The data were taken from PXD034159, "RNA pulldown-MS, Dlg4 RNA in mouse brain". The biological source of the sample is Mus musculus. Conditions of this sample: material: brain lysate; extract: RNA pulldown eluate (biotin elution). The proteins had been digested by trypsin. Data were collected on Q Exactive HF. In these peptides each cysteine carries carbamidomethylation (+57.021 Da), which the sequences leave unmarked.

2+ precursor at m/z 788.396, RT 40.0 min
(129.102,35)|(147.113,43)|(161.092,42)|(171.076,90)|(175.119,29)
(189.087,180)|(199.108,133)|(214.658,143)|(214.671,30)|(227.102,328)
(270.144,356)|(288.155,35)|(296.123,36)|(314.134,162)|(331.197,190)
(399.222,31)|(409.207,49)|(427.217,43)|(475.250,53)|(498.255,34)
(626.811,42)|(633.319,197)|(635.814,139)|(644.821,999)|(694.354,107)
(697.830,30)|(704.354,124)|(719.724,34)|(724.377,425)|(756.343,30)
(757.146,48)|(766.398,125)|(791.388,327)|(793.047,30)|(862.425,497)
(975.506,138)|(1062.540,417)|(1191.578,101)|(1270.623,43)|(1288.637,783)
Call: TSVPESIASAGTGSPSK [0.99]
Molecular formula: C65H110N18O27
Bonds covered: 12 of 16
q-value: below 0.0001
Source protein: LIM and calponin homology domains-containing protein 1 (Limch1, Q3UH68)
Protein positions: 510-526
Precursor neutral mass: 1574.777 Da
Residues the ladder does not order: T1-S2, G11-T12, G13-S14, P15-S16
Peaks accounted for:
(129.102,35) [y1-H2O]|(147.113,43) [y1]|(161.092,42) [a2]|(171.076,90) [b2-H2O]|(175.119,29) [n/a]
(189.087,180) [b2]|(199.108,133) [internal PE-CO]|(214.658,143) [n/a]|(214.671,30) [n/a]|(227.102,328) [internal PE]
(270.144,356) [b3-H2O]|(288.155,35) [b3]|(296.123,36) [internal PES-H2O]|(314.134,162) [internal PES]|(331.197,190) [y3]
(399.222,31) [n/a]|(409.207,49) [n/a]|(427.217,43) [internal PESI]|(475.250,53) [y5]|(498.255,34) [internal PESIA]
(626.811,42) [n/a]|(633.319,197) [y7]|(635.814,139) [y14-H2O 2+]|(644.821,999) [y14 2+]|(694.354,107) [y15 2+]
(697.830,30) [n/a]|(704.354,124) [y8]|(719.724,34) [n/a]|(724.377,425) [n/a]|(756.343,30) [n/a]
(757.146,48) [n/a]|(766.398,125) [n/a]|(791.388,327) [y9]|(793.047,30) [n/a]|(862.425,497) [y10]
(975.506,138) [y11]|(1062.540,417) [y12]|(1191.578,101) [y13]|(1270.623,43) [y14-H2O]|(1288.637,783) [y14]